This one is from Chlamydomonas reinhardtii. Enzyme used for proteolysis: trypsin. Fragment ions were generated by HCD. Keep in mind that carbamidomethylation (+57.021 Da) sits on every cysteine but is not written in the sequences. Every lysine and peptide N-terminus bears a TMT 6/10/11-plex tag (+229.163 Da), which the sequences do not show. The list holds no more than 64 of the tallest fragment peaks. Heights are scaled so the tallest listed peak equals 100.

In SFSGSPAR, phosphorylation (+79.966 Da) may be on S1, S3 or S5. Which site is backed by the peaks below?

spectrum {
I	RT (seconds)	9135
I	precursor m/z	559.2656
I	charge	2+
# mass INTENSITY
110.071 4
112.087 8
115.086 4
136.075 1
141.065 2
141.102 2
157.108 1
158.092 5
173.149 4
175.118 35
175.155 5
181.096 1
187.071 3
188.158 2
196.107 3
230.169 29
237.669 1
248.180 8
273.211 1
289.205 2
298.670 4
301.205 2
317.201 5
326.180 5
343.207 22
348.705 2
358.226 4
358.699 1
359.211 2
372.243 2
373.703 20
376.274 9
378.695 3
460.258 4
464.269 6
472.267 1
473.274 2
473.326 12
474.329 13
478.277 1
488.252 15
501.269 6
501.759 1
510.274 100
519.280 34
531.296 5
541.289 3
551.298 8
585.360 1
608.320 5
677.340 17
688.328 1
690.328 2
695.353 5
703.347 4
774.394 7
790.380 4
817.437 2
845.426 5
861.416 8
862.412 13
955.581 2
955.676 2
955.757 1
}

S5 fits b(3) at 551.298 and b(4) at 608.320; the alternative, S3, fails to. Agreement with b(2) at 464.269, b(3) at 551.298 and b(4) at 608.320 is found for S5 but not for S1. Site: S5. Peptide: SFSGS(+79.97)PAR.

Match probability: 99%
Interpreted peaks:
ion	m/z
immonium R-NH3	112.09
y(1)-H2O	157.11
y(1)-NH3	158.09
y(1)	175.12
cleaved tag	230.17
a(1)	289.21
b(1)	317.20
y(3)-NH3	326.18
y(3)	343.21
b(2)	464.27
precursor-H3PO4²⁺	510.27
b(3)	551.30
b(4)	608.32
b(5)-H3PO4	677.34
y(7)-H3PO4	703.35
b(6)-H3PO4	774.39
b(7)-H3PO4	845.43